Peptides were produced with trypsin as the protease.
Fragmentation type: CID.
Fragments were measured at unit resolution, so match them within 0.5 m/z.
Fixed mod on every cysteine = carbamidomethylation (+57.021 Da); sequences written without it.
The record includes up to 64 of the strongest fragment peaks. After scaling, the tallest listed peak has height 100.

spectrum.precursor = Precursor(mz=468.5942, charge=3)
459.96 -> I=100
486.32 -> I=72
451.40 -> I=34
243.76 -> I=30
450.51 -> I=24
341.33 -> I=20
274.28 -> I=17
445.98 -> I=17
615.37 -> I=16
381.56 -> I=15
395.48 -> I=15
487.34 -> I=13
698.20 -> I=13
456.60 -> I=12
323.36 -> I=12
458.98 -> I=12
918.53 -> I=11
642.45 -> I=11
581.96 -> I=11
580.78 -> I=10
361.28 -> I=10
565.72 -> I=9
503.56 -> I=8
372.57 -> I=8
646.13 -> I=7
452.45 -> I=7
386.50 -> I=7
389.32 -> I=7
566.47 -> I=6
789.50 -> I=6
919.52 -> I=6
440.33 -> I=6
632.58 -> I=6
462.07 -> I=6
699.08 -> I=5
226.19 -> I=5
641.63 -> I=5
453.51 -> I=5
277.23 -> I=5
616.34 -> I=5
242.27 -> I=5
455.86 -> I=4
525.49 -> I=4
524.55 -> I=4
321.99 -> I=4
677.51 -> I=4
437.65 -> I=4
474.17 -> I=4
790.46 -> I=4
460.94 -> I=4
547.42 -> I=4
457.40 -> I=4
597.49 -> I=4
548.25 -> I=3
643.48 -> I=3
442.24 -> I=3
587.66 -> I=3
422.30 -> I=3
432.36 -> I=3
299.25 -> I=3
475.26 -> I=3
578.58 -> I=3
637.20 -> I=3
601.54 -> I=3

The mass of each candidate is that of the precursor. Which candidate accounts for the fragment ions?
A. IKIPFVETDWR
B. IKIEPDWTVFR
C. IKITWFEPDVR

IKITWFEPDVR, option C. Matches (b and y ions) = 9 for A, 8 for B and 18 for C.

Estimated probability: 0.99
Ion assignments: [(274.28, "y2"), (389.32, "y3"), (486.32, "y4"), (243.76, "y4 2+"), (615.37, "y5"), (381.56, "y6 2+"), (525.49, "y8 2+"), (581.96, "y9 2+"), (242.27, "b2"), (642.45, "b5"), (789.50, "b6"), (395.48, "b6 2+"), (918.53, "b7"), (459.96, "b7 2+"), (565.72, "b9 2+"), (487.34, "y4 M+1"), (616.34, "y5 M+1"), (643.48, "b5 M+1"), (790.46, "b6 M+1"), (919.52, "b7 M+1")]